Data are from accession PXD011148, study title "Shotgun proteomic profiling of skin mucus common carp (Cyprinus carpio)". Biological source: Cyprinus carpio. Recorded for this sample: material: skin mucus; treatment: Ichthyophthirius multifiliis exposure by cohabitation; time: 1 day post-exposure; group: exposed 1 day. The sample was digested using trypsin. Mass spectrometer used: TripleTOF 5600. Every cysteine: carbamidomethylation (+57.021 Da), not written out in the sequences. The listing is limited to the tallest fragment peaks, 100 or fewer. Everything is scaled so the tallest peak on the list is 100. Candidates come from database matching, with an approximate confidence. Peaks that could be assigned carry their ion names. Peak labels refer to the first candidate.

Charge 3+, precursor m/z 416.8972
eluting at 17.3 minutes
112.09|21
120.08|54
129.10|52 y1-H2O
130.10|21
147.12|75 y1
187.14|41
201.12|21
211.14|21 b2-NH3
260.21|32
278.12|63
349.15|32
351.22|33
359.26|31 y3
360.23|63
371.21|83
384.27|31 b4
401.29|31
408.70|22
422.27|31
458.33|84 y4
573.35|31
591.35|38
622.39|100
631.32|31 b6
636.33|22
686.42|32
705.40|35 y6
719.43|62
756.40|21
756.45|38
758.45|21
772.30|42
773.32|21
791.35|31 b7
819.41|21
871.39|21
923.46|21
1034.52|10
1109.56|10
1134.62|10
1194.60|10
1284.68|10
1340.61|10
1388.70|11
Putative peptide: KVVGCSCVVIK (0.99)
Mods: only the fixed ones
Formula: C53H97N15O15S2
Theoretical neutral mass: 1247.6730 Da
Bonds covered: 6 of 10
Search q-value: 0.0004
Observed mass: 1247.670 Da
Order taken from the database: K1-G4, V9-I10